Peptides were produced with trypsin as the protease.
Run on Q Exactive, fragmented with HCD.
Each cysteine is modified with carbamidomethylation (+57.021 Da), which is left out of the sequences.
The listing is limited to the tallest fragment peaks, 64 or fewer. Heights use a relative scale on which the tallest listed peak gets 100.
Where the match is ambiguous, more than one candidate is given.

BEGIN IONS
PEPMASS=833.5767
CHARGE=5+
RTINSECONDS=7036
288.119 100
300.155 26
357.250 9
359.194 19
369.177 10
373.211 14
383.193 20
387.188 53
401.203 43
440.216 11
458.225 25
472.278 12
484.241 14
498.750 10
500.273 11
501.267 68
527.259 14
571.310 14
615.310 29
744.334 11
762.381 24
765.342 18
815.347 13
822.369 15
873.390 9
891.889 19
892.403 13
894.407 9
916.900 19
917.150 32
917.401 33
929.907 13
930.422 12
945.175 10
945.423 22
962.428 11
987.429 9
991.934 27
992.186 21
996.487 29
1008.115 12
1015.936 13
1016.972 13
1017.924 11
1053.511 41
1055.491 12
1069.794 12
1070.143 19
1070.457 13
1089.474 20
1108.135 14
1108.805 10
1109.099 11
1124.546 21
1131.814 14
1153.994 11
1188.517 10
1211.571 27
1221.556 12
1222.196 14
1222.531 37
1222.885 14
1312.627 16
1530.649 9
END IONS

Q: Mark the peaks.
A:
501.267: y4
615.310: y5
762.381: y6
996.487: y8
498.750: y8²⁺
1053.511: y9
527.259: y9²⁺
1124.546: y10
1211.571: y11
1312.627: y12
765.342: y14²⁺
822.369: y15²⁺
929.907: y17²⁺
987.429: y18²⁺
1015.936: y19²⁺
1089.474: y20²⁺
1153.994: y21²⁺
1222.531: y22²⁺
815.347: y22³⁺
1069.794: y29³⁺
1108.135: y30³⁺
1131.814: y31³⁺
1188.517: y33³⁺
1222.196: y34³⁺
387.188: b4
500.273: b5
484.241: y4-NH3
369.177: b4-H2O
359.194: a4
472.278: a5
288.119: int TGE
300.155: int GEI
401.203: int TGEI

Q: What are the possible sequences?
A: VTGEITGLADGEHGFHVHEFGDNTNGCTSAGPHFNPEQK
Estimated confidence: high
Runners-up: nothing close

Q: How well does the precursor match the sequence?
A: Since the calculated m/z is 833.5766, the error works out to +0.2 ppm.